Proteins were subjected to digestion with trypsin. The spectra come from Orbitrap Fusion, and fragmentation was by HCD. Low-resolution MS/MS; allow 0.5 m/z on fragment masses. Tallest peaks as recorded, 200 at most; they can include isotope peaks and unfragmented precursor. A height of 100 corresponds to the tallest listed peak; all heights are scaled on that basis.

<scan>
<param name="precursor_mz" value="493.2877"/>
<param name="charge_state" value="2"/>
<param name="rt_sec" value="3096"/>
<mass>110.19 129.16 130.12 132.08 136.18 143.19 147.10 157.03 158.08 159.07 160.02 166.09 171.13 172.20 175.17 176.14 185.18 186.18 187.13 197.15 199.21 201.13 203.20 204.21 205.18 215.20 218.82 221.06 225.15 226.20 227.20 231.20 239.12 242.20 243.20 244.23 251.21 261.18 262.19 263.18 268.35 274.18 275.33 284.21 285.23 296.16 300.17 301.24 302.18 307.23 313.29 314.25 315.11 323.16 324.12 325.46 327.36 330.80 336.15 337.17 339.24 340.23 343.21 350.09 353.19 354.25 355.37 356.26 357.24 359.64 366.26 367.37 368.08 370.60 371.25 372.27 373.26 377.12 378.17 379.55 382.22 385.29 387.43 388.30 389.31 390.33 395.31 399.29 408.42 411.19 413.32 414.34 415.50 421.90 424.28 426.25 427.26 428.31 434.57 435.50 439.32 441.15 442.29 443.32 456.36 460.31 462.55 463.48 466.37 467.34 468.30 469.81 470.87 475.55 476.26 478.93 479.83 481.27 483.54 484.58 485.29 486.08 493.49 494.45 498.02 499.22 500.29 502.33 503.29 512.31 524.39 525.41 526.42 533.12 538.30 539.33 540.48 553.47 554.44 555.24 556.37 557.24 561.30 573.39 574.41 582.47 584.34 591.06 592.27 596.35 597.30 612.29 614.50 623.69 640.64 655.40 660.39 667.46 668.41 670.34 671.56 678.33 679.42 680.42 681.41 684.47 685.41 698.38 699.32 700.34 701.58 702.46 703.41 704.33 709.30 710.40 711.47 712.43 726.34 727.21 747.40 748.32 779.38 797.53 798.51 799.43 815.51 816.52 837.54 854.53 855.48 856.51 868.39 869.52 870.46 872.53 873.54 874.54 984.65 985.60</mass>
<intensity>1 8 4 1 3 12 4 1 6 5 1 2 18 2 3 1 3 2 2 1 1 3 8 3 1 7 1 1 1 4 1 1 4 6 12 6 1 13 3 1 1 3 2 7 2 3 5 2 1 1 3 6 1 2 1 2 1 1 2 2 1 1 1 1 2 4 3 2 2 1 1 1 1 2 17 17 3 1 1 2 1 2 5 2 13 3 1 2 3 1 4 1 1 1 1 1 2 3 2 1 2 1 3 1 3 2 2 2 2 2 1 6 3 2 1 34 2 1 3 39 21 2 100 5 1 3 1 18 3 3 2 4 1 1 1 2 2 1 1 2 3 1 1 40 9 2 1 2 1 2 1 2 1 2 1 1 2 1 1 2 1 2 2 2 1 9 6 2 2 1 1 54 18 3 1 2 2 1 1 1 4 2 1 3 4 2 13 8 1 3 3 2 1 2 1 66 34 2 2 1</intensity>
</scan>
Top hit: IGIEALQNK
P(correct): 0.99
Modifications: none
Theoretical neutral mass: 984.5604 Da
Precursor mass error: +0.5 ppm
Intensity explained: 49%
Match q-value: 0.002
Cleavage: one end was not made by the enzyme
Marked peaks: 872.53 [y8], 702.46 [y6], 573.39 [y5], 484.58 [prec-H2O^2], 873.54 [y8 13C], 703.41 [y6 13C], 171.13 [b2], 502.33 [y4], 372.27 [y3-NH3], 371.25 [y3-H2O], 815.51 [y7], 261.18 [y2], 389.31 [y3], 243.20 [y2-H2O], 143.19 [a2], 574.41 [y5 13C], 684.47 [y6-H2O], 129.16 [y1-H2O], 816.52 [y7 13C], 284.21 [b3], 798.51 [y7-NH3], 147.10 [y1], 413.32 [b4], 390.33 [y3 13C], 855.48 [y8-NH3], 797.53 [y7-H2O], 503.29 [y4 13C], 854.53 [y8-H2O], 373.26 [y3-NH3 13C], 556.37 [y5-NH3], 856.51 [y8-NH3 13C], 799.43 [y7-NH3 13C], 414.34 [b4 13C], 557.24 [y5-NH3 13C]